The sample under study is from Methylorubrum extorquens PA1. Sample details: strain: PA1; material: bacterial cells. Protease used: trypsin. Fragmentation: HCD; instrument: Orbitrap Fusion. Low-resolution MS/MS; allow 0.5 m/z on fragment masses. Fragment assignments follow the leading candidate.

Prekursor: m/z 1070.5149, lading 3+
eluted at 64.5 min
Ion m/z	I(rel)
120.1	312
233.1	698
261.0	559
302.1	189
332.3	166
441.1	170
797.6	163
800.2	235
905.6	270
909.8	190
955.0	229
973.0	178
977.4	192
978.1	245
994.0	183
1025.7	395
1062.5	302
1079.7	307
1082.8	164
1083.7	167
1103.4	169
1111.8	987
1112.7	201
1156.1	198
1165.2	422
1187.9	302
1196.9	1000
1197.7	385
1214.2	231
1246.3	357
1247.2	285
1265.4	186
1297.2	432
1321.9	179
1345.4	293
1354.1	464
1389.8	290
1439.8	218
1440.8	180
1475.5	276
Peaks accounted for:
mz,ion
977.4,y8
1025.7,y18(2+)
1082.8,y19(2+)
1111.8,y20(2+)
1196.9,y22(2+)
1246.3,y23(2+)
1354.1,y25(2+)
1439.8,y27(2+)
1475.5,y28(2+)
261.0,b2
332.3,b3
909.8,b18(2+)
233.1,a2
120.1,Imm-F
Matches:
1. LFATANTVGLGDTSGLYHGTQQINQGQM(+15.99)DR (confidence 0.90)
Formula: C135H213N41O48S
Monoisotopic mass: 3208.5207 Da
Error: +0.7 ppm
Explained intensity: 48%
From protein: Cobaltochelatase subunit CobS (cobS, A0A1S1NV46)
Position in protein: 180-209
Protein's organism: Methylorubrum extorquens
Residues the ladder does not order: L1-F2, T4-A5, N6-T7, G9-L10, T13-H18, G19-Q22, I23-R30